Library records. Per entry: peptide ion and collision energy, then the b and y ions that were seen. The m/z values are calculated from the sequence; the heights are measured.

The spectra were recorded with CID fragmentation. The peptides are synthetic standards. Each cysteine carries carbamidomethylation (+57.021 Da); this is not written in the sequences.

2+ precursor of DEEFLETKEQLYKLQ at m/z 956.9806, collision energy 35
374.1194 142 b3
388.2554 228 y3
461.2556 1 y7++
521.1878 149 b4
525.3031 1 y8++
551.3188 171 y4
561.2535 7 b9++
575.8270 15 y9++
625.2828 21 b10++
634.2719 130 b5
640.3483 15 y10++
664.4028 95 y5
681.8248 48 b11++
696.8903 91 y11++
763.3145 267 b6
763.3565 267 b12++
770.4245 139 y12++
792.4614 72 y6
827.4039 32 b13++
834.9458 185 y13++
864.3622 120 b7
883.9460 999 b14++
899.4671 301 y14++
921.5040 177 y7
992.4571 29 b8
1049.5990 172 y8
1121.4998 139 b9
1150.6466 366 y9
1249.5583 182 b10
1279.6892 298 y10
1362.6423 326 b11
1392.7733 115 y11
1525.7057 409 b12
1539.8417 30 y12
1653.8007 163 b13
1668.8843 8 y13
1766.8848 22 b14

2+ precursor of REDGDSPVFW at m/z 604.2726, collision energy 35
205.0972 335 y1
286.1510 4 b2
287.1168 2 b5++
352.1656 510 y2
379.1592 12 b7++
401.1779 10 b3
428.6934 33 b8++
451.2340 4 y3
458.1994 10 b4
502.2276 390 b9++
548.2867 151 y4
573.2263 75 b5
635.3188 34 y5
660.2584 155 b6
750.3457 2 y6
757.3111 8 b7
807.3672 3 y7
856.3795 667 b8
922.3941 4 y8
1003.4479 999 b9

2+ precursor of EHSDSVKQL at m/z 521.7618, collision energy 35
235.0875 15 b4++
244.1656 66 y4++
260.1605 527 y2
267.1088 462 b2
328.1377 9 b6++
354.1408 169 b3
388.2554 459 y3
392.1852 140 b7++
456.2145 951 b8++
457.2405 493 y8++
469.1678 387 b4
487.3239 169 y4
556.1998 89 b5
574.3559 327 y5
655.2682 402 b6
689.3828 307 y6
776.4149 763 y7
783.3632 999 b7
911.4218 94 b8
913.4738 18 y8

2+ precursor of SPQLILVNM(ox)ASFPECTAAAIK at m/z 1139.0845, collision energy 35
331.2340 13 y3
402.2711 18 y4
426.2347 34 b4
473.3082 12 y5
539.3188 76 b5
554.2788 4 y10++
574.3559 17 y6
633.3134 3 y12++
652.4028 103 b6
734.3865 50 y7
751.4713 145 b7
813.3867 5 y15++
863.4291 14 y8
865.5142 39 b8
869.9288 18 y16++
926.4708 20 y17++
960.4819 999 y9
983.0128 13 y18++
1012.5496 84 b9
1047.0421 29 y19++
1083.5867 148 b10
1095.5685 24 y20++
1107.5503 375 y10
1170.6188 86 b11
1194.5823 199 y11
1265.6195 161 y12
1317.6871 264 b12
1412.6549 97 y13
1414.7399 18 b13
1526.6978 359 y14
1543.7825 17 b14
1625.7662 118 y15
1703.8131 13 b15
1738.8502 104 y16
1804.8608 12 b16
1851.9343 18 y17
1875.8979 13 b17
1946.9351 26 b18
1965.0184 5 y18

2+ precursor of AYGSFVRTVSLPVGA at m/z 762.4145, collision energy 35
235.1077 1 b2
246.1448 5 y3
292.1292 1 b3
343.1976 443 y4
379.1612 3 b4
450.2691 2 y9++
456.2816 61 y5
491.2613 3 b9++
526.2296 10 b5
534.7773 8 b10++
543.3137 43 y6
573.3375 13 y11++
591.3193 22 b11++
616.8535 7 y12++
625.2980 32 b6
639.8457 120 b12++
642.3821 14 y7
645.3643 29 y13++
689.3799 174 b13++
717.8906 164 b14++
726.8959 36 y14++
743.4298 18 y8
781.3992 31 b7
882.4468 24 b8
899.5309 43 y9
981.5153 150 b9
998.5993 29 y10
1068.5472 89 b10
1145.6677 9 y11
1181.6313 999 b11
1232.6997 3 y12
1278.6841 4 b12
1289.7212 8 y13
1377.7526 3 b13

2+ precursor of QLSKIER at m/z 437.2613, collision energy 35
175.1190 268 y1
229.1421 84 b4++
242.1499 169 b2
273.1739 131 y4++
304.1616 176 y2
316.6899 220 y5++
329.1819 83 b3
350.2054 39 b6++
373.2320 324 y6++
417.2456 411 y3
457.2769 60 b4
545.3406 161 y4
570.3610 31 b5
632.3726 999 y5
699.4036 217 b6
745.4567 201 y6

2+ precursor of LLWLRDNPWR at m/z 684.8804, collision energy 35
227.1754 15 b2
344.1641 8 y5++
361.1983 11 y2
399.2371 7 b6++
413.2547 45 b3
422.2146 25 y6++
456.2585 19 b7++
458.2510 113 y3
478.7567 21 y7++
504.7849 14 b8++
526.3388 22 b4
571.7963 65 y8++
572.2939 994 y4
597.8246 14 b9++
628.3384 32 y9++
687.3209 14 y5
797.4669 999 b6
843.4220 6 y6
911.5098 186 b7
956.5061 11 y7
1008.5625 20 b8
1142.5853 5 y8
1194.6418 182 b9
1255.6694 1 y9

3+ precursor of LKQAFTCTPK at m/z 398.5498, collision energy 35
147.1128 38 y1
173.1103 8 y3++
221.1446 50 b4++
242.1863 193 b2
244.1656 105 y2
253.1256 67 y4++
294.6788 422 b5++
303.6494 420 y5++
345.2027 404 b6++
345.2133 404 y3
370.2449 78 b3
377.1836 204 y6++
412.7022 24 y7++
425.2180 56 b7++
441.2820 135 b4
475.7419 29 b8++
476.7315 127 y8++
505.2439 648 y4
524.2682 119 b9++
540.7789 520 y9++
588.3504 196 b5
606.2916 999 y5
689.3981 24 b6
753.3600 34 y6
824.3971 2 y7
849.4287 2 b7
950.4764 3 b8
952.4557 5 y8

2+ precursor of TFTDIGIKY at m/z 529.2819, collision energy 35
182.0812 113 y1
249.1234 250 b2
297.1865 1 y5++
310.1761 396 y2
350.1711 25 b3
405.2238 17 y7++
423.2602 29 y3
438.7449 21 b8++
465.1980 61 b4
478.7580 21 y8++
480.2816 172 y4
578.2820 81 b5
593.3657 76 y5
635.3035 46 b6
708.3926 99 y6
748.3876 526 b7
809.4404 999 y7
876.4825 241 b8
956.5088 12 y8

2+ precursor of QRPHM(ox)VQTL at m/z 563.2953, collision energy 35
233.1496 127 y2
260.1429 2 b4++
285.1670 372 b2
333.6606 34 b5++
361.2082 85 y3
372.6891 3 y6++
382.2197 22 b3
383.1949 85 b6++
447.2242 999 b7++
460.2766 32 y4
497.7480 795 b8++
499.2660 29 y8++
519.2786 128 b4
607.3120 54 y5
666.3140 133 b5
744.3709 7 y6
765.3824 234 b6
841.4236 612 y7
893.4410 148 b7
994.4887 1 b8
997.5248 2 y8

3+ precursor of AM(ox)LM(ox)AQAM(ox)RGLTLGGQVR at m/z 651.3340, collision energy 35
201.6266 4 y3++
219.0798 55 b2
230.1373 2 y4++
274.1874 11 y2
315.1901 5 y6++
332.1638 33 b3
365.7140 12 y7++
402.2459 8 y3
422.2560 6 y8++
459.2674 128 y4
479.1992 60 b4
516.2889 525 y5
526.7379 32 b9++
528.8173 60 y10++
550.2364 46 b5
555.2487 62 b10++
602.3350 67 y11++
611.7907 301 b11++
629.3729 272 y6
637.8535 129 y12++
662.3145 131 b12++
678.2949 92 b6
701.8828 100 y13++
718.8566 314 b13++
730.4206 366 y7
737.4014 345 y14++
747.3673 150 b14++
749.3320 32 b7
810.9191 316 y15++
839.9073 62 b16++
843.5047 24 y8
867.4611 999 y16++
889.4415 55 b17++
896.3674 24 b8
900.5261 31 y9
940.9788 4 y17++
1052.4686 1 b9
1056.6272 4 y10
1109.4900 2 b10
1203.6626 2 y11
1222.5741 11 b11
1323.6218 1 b12

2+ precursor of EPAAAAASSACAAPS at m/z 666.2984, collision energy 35
203.1026 202 y2
227.1026 6 b2
274.1397 28 y3
298.1397 13 b3
345.1768 10 y4
369.1768 9 b4
440.2140 27 b5
505.2075 40 y5
511.2511 28 b6
576.2446 21 y6
582.2882 53 b7
669.3203 5 b8
750.3087 40 y8
756.3522 15 b9
821.3458 27 y9
827.3893 54 b10
892.3829 18 y10
963.4200 9 y11
987.4200 20 b11
1034.4572 7 y12
1058.4572 79 b12
1105.4943 6 y13
1129.4943 999 b13
1202.5470 1 y14
1226.5470 1 b14

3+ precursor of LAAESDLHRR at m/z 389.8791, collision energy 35
175.1190 15 y1
185.1284 96 b2
234.6431 2 y3++
256.1656 9 b3
291.1852 54 y4++
348.6986 14 y5++
385.2082 2 b4
456.7359 63 y7++
468.2790 2 y3
472.2402 3 b5
492.2545 999 y8++
497.2592 6 b9++
527.7731 199 y9++
581.3630 1 y4
587.2672 7 b6
696.3900 1 y5

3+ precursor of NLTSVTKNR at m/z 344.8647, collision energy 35
145.0846 1 y2++
175.1190 14 y1
209.1321 3 y3++
228.1343 118 b2
259.6559 11 y4++
289.1619 16 y2
309.1901 11 y5++
329.1819 17 b3
352.7061 43 y6++
403.2299 999 y7++
416.2140 15 b4
417.2568 6 y3
459.7720 91 y8++
515.2824 1 b5
518.3045 3 y4
616.3301 1 b6
617.3729 1 y5
704.4050 1 y6
744.4250 1 b7